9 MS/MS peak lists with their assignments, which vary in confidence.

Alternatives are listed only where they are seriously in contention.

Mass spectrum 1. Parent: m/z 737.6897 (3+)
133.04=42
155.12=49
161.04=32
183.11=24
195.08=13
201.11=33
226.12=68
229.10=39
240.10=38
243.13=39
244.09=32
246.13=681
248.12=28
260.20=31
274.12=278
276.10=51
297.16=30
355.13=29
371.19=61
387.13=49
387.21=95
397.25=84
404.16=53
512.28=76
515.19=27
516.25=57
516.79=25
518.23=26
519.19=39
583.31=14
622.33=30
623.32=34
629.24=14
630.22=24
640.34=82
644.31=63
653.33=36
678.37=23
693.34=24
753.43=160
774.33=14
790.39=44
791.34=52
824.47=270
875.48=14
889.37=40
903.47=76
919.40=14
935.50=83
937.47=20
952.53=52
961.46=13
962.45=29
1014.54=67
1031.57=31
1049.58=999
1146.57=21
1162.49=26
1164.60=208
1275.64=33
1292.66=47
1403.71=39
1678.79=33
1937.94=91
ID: C[Carbamidomethyl]ILEQM[Oxidation]QQDPQALQDHLK
Probability: 99%
Competing matches: none found
PTMs: carbamidomethylation on C1 and oxidation on M6; Calculated mass: 2210.0460 Da; Precursor error: +0.6 ppm; Intensity explained: 83%; Cleavages seen: 15 of 17; Protein's organism: Trichoplusia ni
Peak labels:
- 133.04: a1
- 226.12: int. PQ
- 243.13: int. LE
- 244.09: int. QD
- 246.13: a2
- 260.20: y2
- 274.12: b2
- 276.10: int. QM[Oxidation]
- 297.16: int. PQA
- 371.19: int. LEQ
- 387.21: b3
- 397.25: y3
- 404.16: int. QM[Oxidation]Q
- 512.28: y4
- 516.25: b4
- 519.19: int. M[Oxidation]QQD
- 622.33: y5-H2O
- 623.32: y5-NH3
- 640.34: y5
- 644.31: b5
- 653.33: int. PQALQD
- 753.43: y6
- 791.34: b6
- 824.47: y7
- 919.40: b7
- 935.50: y8-NH3
- 952.53: y8
- 1031.57: y9-H2O
- 1049.58: y9
- 1162.49: b9
- 1164.60: y10
- 1275.64: y11-NH3
- 1292.66: y11
- 1403.71: y12-NH3
- 1678.79: y14-NH3
- 1937.94: y16

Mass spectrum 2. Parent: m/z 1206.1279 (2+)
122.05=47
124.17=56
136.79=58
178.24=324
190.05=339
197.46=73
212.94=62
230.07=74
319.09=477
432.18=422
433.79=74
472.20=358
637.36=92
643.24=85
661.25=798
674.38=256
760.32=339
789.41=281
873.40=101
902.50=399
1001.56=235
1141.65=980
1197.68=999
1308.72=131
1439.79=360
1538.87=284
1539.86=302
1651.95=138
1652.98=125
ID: [Acetyl]-M[Oxidation]ELNDVIVNQPVVIDNGSGVIK
Probability: 99%
Competing matches: none found
PTMs: acetylation on the N-terminus and oxidation on M1; Calculated mass: 2410.2414 Da; Precursor error: -0.1 ppm; Intensity explained: 73%; Cleavages seen: 12 of 21
Peak labels:
- 190.05: b1
- 319.09: b2
- 432.18: b3
- 472.20: int. ELND
- 643.24: b5-H2O
- 661.25: b5
- 674.38: y7
- 760.32: b6
- 789.41: y8
- 873.40: b7
- 902.50: y9
- 1001.56: y10
- 1197.68: y12
- 1308.72: y13-NH3
- 1439.79: y14
- 1538.87: y15
- 1651.95: y16

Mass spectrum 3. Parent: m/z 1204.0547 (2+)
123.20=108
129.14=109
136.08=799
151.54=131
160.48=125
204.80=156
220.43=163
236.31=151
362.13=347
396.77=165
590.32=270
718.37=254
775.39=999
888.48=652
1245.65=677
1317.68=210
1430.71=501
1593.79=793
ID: DTYYDGVYNASQAALGGAGGTLDK
Probability: 90%
Competing matches: none found
PTMs: none; Calculated mass: 2406.0975 Da; Precursor error: -1.1 ppm; Intensity explained: 80%; Cleavages seen: 7 of 23; Protein's organism: Trichoplusia ni
Peak labels:
- 136.08: immonium Y
- 362.13: b3-H2O
- 590.32: y6
- 718.37: y8
- 775.39: y9
- 888.48: y10
- 1245.65: y14
- 1430.71: y16
- 1593.79: y17

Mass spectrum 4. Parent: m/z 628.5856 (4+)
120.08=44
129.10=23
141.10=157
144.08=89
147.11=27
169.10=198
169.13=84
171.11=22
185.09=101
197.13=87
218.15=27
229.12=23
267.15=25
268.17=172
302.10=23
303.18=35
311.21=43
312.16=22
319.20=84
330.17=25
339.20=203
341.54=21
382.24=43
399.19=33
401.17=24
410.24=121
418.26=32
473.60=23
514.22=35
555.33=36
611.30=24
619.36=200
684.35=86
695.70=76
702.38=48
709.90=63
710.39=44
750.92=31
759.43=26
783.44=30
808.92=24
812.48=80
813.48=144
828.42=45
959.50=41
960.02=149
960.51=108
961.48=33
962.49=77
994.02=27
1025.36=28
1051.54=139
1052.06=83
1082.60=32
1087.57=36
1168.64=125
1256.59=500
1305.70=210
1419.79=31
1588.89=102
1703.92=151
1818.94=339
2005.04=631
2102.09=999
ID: APVAAPSVDDAVIHSGQLVEHVTAK
Probability: 99%
Competing matches: none found
PTMs: none; Calculated mass: 2510.3129 Da; Precursor error: +0.2 ppm; Intensity explained: 68%; Cleavages seen: 19 of 24; Protein's organism: Trichoplusia ni
Peak labels:
- 129.10: y1-H2O
- 141.10: a2
- 147.11: y1
- 169.10: b2
- 169.13: int. PV-CO
- 171.11: int. VA
- 185.09: int. PS
- 197.13: int. PV
- 218.15: y2
- 229.12: int. VE
- 268.17: b3
- 302.10: int. DDA
- 311.21: a4
- 319.20: y3
- 339.20: b4
- 399.19: int. PSVD
- 401.17: int. VDDA
- 410.24: b5
- 418.26: y4
- 473.60: y13+++
- 514.22: int. PSVDD
- 555.33: y5
- 709.90: y13++
- 750.92: y14-NH3++
- 759.43: y14++
- 783.44: y7
- 959.50: y18++
- 994.02: y19-H2O++
- 1051.54: y20++
- 1168.64: y11
- 1305.70: y12
- 1588.89: y15
- 1703.92: y16
- 1818.94: y17
- 2005.04: y19
- 2102.09: y20

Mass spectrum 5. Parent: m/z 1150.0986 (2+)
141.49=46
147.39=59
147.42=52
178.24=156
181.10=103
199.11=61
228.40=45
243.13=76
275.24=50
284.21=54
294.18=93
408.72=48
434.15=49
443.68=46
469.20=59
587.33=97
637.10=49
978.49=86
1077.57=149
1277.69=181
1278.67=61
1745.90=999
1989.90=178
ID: LEPTLPGAQDSIVYVENGQLR
Probability: 90%
Competing matches: none found
PTMs: none; Calculated mass: 2298.1856 Da; Precursor error: -1.3 ppm; Intensity explained: 65%; Cleavages seen: 6 of 20; Protein's organism: Trichoplusia ni
Peak labels:
- 181.10: int. PT-H2O
- 199.11: int. PT
- 243.13: b2
- 469.20: int. PGAQD
- 587.33: y5
- 978.49: y8
- 1077.57: y9
- 1277.69: y11
- 1745.90: y16

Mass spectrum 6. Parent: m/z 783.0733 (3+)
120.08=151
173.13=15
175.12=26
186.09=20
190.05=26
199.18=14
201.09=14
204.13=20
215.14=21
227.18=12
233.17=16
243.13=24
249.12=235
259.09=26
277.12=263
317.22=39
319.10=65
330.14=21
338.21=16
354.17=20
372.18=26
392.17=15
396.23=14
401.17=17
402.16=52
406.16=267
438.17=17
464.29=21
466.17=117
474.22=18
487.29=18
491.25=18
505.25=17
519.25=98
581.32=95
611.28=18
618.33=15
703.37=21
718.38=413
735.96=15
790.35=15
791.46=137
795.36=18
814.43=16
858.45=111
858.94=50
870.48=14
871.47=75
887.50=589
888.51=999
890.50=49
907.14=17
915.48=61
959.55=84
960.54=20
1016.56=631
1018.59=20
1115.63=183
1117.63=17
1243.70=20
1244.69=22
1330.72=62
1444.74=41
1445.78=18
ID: FEELLAEANSQVGAPPLHPTAR
Probability: 99%
Competing matches: none found
PTMs: none; Calculated mass: 2346.1968 Da; Precursor error: +0.5 ppm; Intensity explained: 67%; Cleavages seen: 14 of 21
Peak labels:
- 120.08: immonium F
- 175.12: y1
- 186.09: int. AN
- 199.18: int. LL-CO
- 201.09: int. AE
- 215.14: int. EL-CO
- 227.18: int. LL
- 243.13: int. EL
- 249.12: a2
- 259.09: int. EE
- 277.12: b2
- 330.14: int. NSQ
- 354.17: int. EEL-H2O
- 372.18: int. EEL
- 396.23: y7++
- 402.16: int. EANS
- 406.16: b3
- 491.25: a4
- 519.25: b4
- 581.32: y5
- 703.37: b6
- 791.46: y7
- 858.45: y17++
- 870.48: y8-H2O
- 871.47: y8-NH3
- 888.51: y8
- 959.55: y9
- 1016.56: y10
- 1115.63: y11
- 1243.70: y12
- 1330.72: y13

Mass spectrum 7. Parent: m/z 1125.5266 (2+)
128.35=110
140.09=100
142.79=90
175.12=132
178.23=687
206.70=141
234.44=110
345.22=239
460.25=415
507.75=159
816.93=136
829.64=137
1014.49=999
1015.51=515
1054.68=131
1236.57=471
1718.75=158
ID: GPPFAFVEFEDPRDADDAVR
Probability: 60%
Competing matches: none found
Peak labels:
- 175.12: y1
- 345.22: y3
- 460.25: y4
- 1014.49: y9
- 1236.57: b11

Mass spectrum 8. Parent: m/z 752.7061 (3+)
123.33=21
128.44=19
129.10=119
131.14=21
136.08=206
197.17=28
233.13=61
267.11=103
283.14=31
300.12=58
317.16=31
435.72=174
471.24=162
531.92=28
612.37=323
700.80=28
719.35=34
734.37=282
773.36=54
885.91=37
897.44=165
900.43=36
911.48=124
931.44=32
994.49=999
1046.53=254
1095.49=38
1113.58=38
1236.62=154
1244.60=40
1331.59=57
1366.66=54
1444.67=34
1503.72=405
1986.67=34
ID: KQELLPSDYSTPYSASNVEK
Probability: 90%
Competing matches: none found
PTMs: none; Calculated mass: 2255.0958 Da; Precursor error: +0.3 ppm; Intensity explained: 53%; Cleavages seen: 5 of 19; Protein's organism: Trichoplusia ni
Peak labels:
- 129.10: y1-H2O
- 136.08: immonium Y
- 300.12: int. PSD
- 612.37: b5
- 734.37: y7
- 897.44: y8
- 911.48: b8
- 994.49: y9

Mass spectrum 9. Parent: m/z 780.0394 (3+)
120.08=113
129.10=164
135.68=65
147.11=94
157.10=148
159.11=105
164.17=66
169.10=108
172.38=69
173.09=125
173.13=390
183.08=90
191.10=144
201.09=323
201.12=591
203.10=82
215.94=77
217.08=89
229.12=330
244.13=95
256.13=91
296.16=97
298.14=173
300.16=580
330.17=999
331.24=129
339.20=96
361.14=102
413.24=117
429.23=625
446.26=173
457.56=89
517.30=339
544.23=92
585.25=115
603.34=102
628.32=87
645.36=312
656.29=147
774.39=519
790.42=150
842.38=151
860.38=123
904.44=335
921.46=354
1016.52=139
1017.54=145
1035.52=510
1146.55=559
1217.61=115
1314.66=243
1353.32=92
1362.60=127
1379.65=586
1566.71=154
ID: EALSSDAVSVSEQNFEQADALK
Probability: 99%
Competing matches: none found
PTMs: none; Calculated mass: 2337.0972 Da; Precursor error: -0.4 ppm; Intensity explained: 63%; Cleavages seen: 10 of 21; Protein's organism: Trichoplusia ni
Peak labels:
- 120.08: immonium F
- 129.10: y1-H2O
- 147.11: y1
- 173.09: a2
- 173.13: int. LS-CO
- 183.08: b2-H2O
- 201.09: b2
- 201.12: int. LS
- 217.08: int. SE
- 296.16: b3-H2O
- 300.16: int. DAL
- 331.24: y3
- 361.14: int. SSDA
- 429.23: y4-NH3
- 446.26: y4
- 517.30: y5
- 585.25: b6-H2O
- 645.36: y6
- 656.29: b7-H2O
- 774.39: y7
- 904.44: y8-NH3
- 921.46: y8
- 1035.52: y9
- 1146.55: y10-NH3
- 1362.60: y12-NH3
- 1379.65: y12

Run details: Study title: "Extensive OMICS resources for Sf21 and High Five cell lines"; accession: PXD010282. Species in the dataset: Spodoptera frugiperda and Trichoplusia ni. The proteins underwent trypsin digestion. Multiply charged fragments may be listed at their singly charged m/z, since the data were charge-deconvoluted.